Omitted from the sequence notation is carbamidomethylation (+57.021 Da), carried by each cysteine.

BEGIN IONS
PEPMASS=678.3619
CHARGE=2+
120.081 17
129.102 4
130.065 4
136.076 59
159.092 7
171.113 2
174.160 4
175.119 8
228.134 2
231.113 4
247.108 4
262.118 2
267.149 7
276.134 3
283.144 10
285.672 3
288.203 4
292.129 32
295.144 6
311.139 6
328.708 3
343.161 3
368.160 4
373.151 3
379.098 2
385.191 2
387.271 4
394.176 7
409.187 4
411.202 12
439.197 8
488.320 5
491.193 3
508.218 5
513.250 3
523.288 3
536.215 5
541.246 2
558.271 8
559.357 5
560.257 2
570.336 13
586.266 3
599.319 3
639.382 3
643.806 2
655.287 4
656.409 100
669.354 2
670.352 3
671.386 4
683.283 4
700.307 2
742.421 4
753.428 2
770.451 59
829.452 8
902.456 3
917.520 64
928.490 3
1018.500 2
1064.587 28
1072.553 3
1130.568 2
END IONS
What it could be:
* AGYFFNPATVIR	almost certain
Elemental formula: C65H94N16O16
Theoretical neutral mass: 1354.7034 Da
Intensity explained: 78%
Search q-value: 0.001
Protein: MARVEL domain-containing protein (CPAR2_807950, G8BB22)
Measured neutral mass: 1354.709 Da
Fragment annotation: [(656.409, "y6"), (917.520, "y8"), (770.451, "y7"), (136.076, "imm. Y"), (292.129, "b3"), (1064.587, "y9"), (120.081, "imm. F"), (411.202, "a4"), (283.144, "YF-CO internal"), (175.119, "y1"), (558.271, "a5"), (439.197, "b4"), (267.149, "FF-CO internal"), (311.139, "YF internal"), (295.144, "FF internal"), (559.357, "y5"), (488.320, "y4"), (683.283, "b6-NH3"), (288.203, "y2"), (409.187, "FFN internal"), (368.160, "GYF internal"), (387.271, "y3"), (328.708, "y6++"), (639.382, "y6-NH3"), (586.266, "b5"), (262.118, "FN internal"), (669.354, "precursor-H2O++"), (700.307, "b6"), (753.428, "y7-NH3")]

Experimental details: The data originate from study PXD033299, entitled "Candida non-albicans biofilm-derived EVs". The sample derives from Lodderomyces parapsilosis CDC317. The sample: strain: CDC 317 (ATCC MYA-4646); material: biofilm-derived extracellular vesicles; medium: RPMI 1640; time: 48 h biofilm; setting: biofilm in roller bottles, 37 °C. Digest: trypsin. MS used: Q Exactive.